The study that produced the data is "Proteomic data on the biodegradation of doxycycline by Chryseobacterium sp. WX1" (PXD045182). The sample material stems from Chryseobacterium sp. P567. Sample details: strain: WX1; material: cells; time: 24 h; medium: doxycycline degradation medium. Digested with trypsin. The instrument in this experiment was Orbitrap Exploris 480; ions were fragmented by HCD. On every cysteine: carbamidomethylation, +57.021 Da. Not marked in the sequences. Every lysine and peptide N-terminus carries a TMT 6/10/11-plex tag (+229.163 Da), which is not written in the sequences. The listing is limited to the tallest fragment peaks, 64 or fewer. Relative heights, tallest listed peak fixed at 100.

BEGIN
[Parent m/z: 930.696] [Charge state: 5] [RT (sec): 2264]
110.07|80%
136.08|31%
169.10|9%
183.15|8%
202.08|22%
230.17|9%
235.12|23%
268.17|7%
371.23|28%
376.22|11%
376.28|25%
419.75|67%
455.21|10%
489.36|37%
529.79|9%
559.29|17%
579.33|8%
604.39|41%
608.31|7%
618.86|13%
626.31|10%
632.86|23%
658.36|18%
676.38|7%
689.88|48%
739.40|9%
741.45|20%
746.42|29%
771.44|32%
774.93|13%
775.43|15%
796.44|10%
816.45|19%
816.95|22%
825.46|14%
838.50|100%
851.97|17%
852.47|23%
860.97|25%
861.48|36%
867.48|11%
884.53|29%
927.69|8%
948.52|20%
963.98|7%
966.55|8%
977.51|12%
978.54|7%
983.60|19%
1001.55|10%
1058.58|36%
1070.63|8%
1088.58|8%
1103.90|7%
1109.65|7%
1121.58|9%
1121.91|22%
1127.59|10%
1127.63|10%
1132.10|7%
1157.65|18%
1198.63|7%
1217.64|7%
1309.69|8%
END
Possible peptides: {"VDDVIIVSGHNLGTAPIEDSINQHPAVAESAIVGYPHDIK": "99%"}
Modifications: only the fixed ones | Elemental formula: C201[13C]8H332N52[15N]2O65 | Calculated mass: 4648.4543 Da | Explained intensity: 81% | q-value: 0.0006 | Precursor neutral mass: 4648.444 Da | Order not shown by the fragments: V1-D3, G9-H10, P16-H24, P25-I32
Explained peaks: 110.07 -> imm H, 136.08 -> imm Y, 169.10 -> internal-AP, 230.17 -> whole tag, 235.12 -> internal-HP, 268.17 -> internal-PAV, 371.23 -> y4++, 376.28 -> y1, 419.75 -> y5++, 455.21 -> internal-PIED, 489.36 -> y2, 529.79 -> y7++, 559.29 -> b3, 579.33 -> y8++, 604.39 -> y3, 632.86 -> b10++, 658.36 -> b4, 689.88 -> b11++, 741.45 -> y4, 746.42 -> b12++, 771.44 -> b5, 774.93 -> b13++, 775.43 -> b13++ isotope, 816.45 -> b14-H2O++, 816.95 -> b14-H2O++ isotope, 825.46 -> b14++, 838.50 -> y5, 851.97 -> b15-H2O++, 852.47 -> b15-H2O++ isotope, 860.97 -> b15++, 861.48 -> b15++ isotope, 884.53 -> b6, 948.52 -> y16++, 983.60 -> b7, 1001.55 -> y6, 1058.58 -> y7, 1070.63 -> b8, 1109.65 -> b9-H2O, 1157.65 -> y8